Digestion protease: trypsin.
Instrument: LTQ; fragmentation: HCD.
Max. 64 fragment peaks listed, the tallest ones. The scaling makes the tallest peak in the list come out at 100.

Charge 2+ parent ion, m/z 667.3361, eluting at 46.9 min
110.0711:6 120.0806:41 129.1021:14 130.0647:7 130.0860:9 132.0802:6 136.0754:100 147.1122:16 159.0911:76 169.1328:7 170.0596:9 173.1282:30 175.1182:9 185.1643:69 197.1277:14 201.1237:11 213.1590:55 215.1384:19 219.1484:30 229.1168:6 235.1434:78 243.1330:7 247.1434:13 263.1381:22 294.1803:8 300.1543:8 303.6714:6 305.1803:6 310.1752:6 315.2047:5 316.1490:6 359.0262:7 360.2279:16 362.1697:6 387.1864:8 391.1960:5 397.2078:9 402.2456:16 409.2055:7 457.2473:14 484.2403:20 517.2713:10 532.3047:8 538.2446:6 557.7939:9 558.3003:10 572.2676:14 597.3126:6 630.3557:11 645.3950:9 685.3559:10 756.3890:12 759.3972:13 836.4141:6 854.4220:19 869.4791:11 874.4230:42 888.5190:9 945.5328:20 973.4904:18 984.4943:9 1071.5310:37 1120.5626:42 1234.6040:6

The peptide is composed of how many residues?
Length: 11 residues.

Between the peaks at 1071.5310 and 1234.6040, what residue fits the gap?
The residue mass of tyrosine (Y) is 163.0633, which matches the gap of 163.0730.

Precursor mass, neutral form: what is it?
A neutral mass of 1332.658 Da follows from (m/z − 1.00728) × 2.

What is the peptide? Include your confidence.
{"VYSDLAIDYFK": 0.99}

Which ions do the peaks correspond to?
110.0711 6 none
120.0806 41 imm(F)
129.1021 14 y1-H2O
130.0647 7 none
130.0860 9 y1-NH3
132.0802 6 none
136.0754 100 imm(Y)
147.1122 16 y1
159.0911 76 none
169.1328 7 none
170.0596 9 none
173.1282 30 none
175.1182 9 none
185.1643 69 none
197.1277 14 none
201.1237 11 none
213.1590 55 none
215.1384 19 none
219.1484 30 none
229.1168 6 none
235.1434 78 a2
243.1330 7 none
247.1434 13 none
263.1381 22 b2
294.1803 8 y2
300.1543 8 DLA internal
303.6714 6 none
305.1803 6 none
310.1752 6 none
315.2047 5 none
316.1490 6 SDL internal
359.0262 7 none
360.2279 16 none
362.1697 6 none
387.1864 8 SDLA internal
391.1960 5 none
397.2078 9 none
402.2456 16 none
409.2055 7 none
457.2473 14 y3
484.2403 20 y8-NH3^2+
517.2713 10 none
532.3047 8 none
538.2446 6 none
557.7939 9 none
558.3003 10 none
572.2676 14 y4
597.3126 6 none
630.3557 11 none
645.3950 9 none
685.3559 10 y5
756.3890 12 y6
759.3972 13 none
836.4141 6 none
854.4220 19 none
869.4791 11 y7
874.4230 42 none
888.5190 9 none
945.5328 20 none
973.4904 18 none
984.4943 9 y8
1071.5310 37 y9
1120.5626 42 none
1234.6040 6 y10

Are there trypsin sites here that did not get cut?
It has none.